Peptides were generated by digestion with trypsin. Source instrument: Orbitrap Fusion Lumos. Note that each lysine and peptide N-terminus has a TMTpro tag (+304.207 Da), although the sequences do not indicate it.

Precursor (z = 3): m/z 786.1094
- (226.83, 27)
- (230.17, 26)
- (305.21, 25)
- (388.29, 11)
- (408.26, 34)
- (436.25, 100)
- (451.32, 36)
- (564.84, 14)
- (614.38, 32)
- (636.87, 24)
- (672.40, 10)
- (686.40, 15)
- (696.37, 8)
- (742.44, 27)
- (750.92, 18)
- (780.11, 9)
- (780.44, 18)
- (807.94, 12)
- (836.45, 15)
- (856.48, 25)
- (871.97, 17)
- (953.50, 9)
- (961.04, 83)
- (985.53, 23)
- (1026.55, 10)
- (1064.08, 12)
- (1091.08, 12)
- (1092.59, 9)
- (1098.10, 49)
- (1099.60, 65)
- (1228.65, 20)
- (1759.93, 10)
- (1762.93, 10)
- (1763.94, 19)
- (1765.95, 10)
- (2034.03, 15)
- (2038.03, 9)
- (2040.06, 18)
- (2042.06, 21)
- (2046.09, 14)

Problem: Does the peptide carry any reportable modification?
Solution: No, none to report.

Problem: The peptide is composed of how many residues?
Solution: The peptide has 13 residues.

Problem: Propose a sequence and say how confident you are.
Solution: MPYKGSVENGAYK - firm

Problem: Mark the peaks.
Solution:
- 451.32: y1 +K
- 614.38: y2 +Y
- 742.44: y4 +GA
- 856.48: y5 +N
- 985.53: y6 +E
- 1228.65: y9 +GSV
- 961.04: y12 2+ +PYK
- 436.25: b1 +M
- 696.37: b3 +PY
- 564.84: b4 2+ +K
- 636.87: b6 2+ +GS
- 686.40: b7 2+ +V
- 750.92: b8 2+ +E
- 807.94: b9 2+ +N
- 836.45: b10 2+ +G
- 871.97: b11 2+ +A
- 953.50: b12 2+ +Y
- 408.26: a1
- 780.11: parent-H2O 3+
- 780.44: parent-NH3 3+
- 305.21: cleaved tag

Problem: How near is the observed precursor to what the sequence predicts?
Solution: The expected m/z is 786.1099, making the error -0.6 ppm.

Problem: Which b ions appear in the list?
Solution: b1, b3, b4, b6, b7, b8, b9, b10, b11 and b12.

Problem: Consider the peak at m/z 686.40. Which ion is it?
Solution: The ion observed at m/z 686.40 is b7 2+. It represents the first 7 residues (MPYKGSV), charge 2+.